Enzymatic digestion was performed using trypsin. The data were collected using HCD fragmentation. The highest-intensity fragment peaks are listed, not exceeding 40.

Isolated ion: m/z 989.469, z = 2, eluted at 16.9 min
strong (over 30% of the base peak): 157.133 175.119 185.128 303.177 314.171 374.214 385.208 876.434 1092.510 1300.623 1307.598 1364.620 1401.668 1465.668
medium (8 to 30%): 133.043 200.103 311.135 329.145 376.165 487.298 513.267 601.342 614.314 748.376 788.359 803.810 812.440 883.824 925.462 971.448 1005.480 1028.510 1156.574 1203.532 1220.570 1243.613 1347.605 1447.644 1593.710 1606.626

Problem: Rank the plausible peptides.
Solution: ALEAQTGSQSEQM[Oxidation]NLAQR
Estimated confidence: 0.99
Alternative assignments: none close

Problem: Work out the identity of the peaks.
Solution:
ion	m/z
a2	157.13
y1	175.12
b2	185.13
int. AQ	200.10
y2	303.18
int. EAQ-H2O	311.14
b3	314.17
int. EAQ	329.15
y3	374.21
b4	385.21
y4	487.30
b5	513.27
y5	601.34
b6	614.31
y6	748.38
y14-H2O++	788.36
y7-CH4SO	812.44
y7	876.43
y8	1005.48
y9-CH4SO	1028.51
y9	1092.51
y10-CH4SO	1156.57
y10-NH3	1203.53
y10	1220.57
y12-CH4SO	1300.62
y11	1307.60
y12-NH3	1347.61
y12	1364.62
y13-CH4SO	1401.67
y13	1465.67

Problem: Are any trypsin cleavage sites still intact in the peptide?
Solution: There are none.

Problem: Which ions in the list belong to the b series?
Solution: b2, b3, b4, b5 and b6.

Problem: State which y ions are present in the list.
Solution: y1, y2, y3, y4, y5, y6, y7, y8, y9, y10, y11, y12 and y13.